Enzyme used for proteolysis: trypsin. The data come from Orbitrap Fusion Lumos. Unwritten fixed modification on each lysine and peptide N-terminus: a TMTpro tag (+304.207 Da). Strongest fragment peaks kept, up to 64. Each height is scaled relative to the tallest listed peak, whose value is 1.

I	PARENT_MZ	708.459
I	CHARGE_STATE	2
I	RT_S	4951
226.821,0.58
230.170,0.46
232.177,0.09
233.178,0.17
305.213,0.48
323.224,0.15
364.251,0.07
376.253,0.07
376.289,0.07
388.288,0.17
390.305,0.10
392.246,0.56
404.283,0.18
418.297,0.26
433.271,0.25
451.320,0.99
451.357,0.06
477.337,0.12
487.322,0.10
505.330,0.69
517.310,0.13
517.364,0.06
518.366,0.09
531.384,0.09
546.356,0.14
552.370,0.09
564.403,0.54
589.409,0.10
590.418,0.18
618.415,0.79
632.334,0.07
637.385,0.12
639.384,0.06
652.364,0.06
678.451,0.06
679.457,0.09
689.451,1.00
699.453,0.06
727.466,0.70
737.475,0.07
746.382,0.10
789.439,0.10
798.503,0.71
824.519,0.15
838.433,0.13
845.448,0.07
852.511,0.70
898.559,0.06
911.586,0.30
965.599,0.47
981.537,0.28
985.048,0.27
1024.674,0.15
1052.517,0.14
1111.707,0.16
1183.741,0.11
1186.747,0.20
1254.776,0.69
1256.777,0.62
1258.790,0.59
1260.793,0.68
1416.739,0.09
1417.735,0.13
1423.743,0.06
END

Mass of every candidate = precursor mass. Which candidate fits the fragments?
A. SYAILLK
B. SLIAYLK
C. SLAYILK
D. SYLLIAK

Selected: B, SLIAYLK.

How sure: 0.99
Annotated peaks:
* 451.320 = y1 +K
* 564.403 = y2 +L
* 727.466 = y3 +Y
* 798.503 = y4 +A
* 911.586 = y5 +I
* 1024.674 = y6 +L
* 392.246 = b1 +S
* 505.330 = b2 +L
* 618.415 = b3 +I
* 689.451 = b4 +A
* 852.511 = b5 +Y
* 965.599 = b6 +L
* 487.322 = b2-H2O
* 364.251 = a1
* 477.337 = a2
* 590.418 = a3
* 824.519 = a5
* 699.453 = parent-H2O++
* 305.213 = intact tag